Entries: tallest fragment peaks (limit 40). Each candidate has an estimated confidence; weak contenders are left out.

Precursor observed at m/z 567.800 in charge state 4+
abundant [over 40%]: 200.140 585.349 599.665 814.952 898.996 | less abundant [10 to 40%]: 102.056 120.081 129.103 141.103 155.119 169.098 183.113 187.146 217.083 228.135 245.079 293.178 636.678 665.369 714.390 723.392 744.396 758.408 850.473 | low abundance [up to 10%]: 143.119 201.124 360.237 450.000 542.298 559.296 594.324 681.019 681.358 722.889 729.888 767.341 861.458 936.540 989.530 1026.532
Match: NLDEPALADRLAGAFEPQKGR
Confidence: 0.99
Next best: none
Monoisotopic mass: 2267.1658 Da
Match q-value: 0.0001
Protein: Diadenylate cyclase (dacA, A0A1M6E4L7)
Residues: 243-263
Neutral mass: 2267.171 Da
Peak annotations:
102.056  imm. E
120.081  imm. F
141.103  int. PA-CO
169.098  int. PA
200.140  a2
217.083  int. DE-CO
228.135  b2
245.079  int. DE
293.178  y5²⁺
360.237  y3
585.349  y5
599.665  y17³⁺
665.369  y12²⁺
681.019  y19³⁺
681.358  y19³⁺+i
714.390  y6
722.889  y13²⁺
723.392  y13²⁺+i
758.408  y14²⁺
814.952  y15²⁺
850.473  y16²⁺
861.458  y7
898.996  y17²⁺
989.530  y9

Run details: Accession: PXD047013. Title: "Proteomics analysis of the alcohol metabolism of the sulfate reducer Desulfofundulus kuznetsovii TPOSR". Taxonomy: Desulfofundulus sp. TPOSR. The sample: strain: TPOSR (DSM 110707); genome: GCF_011393055.1; material: cells; treatment: lactate (20 mM) as electron donor; time: mid-exponential phase. Digestion was done with trypsin. How were the spectra acquired? On Orbitrap Exploris 480, using HCD.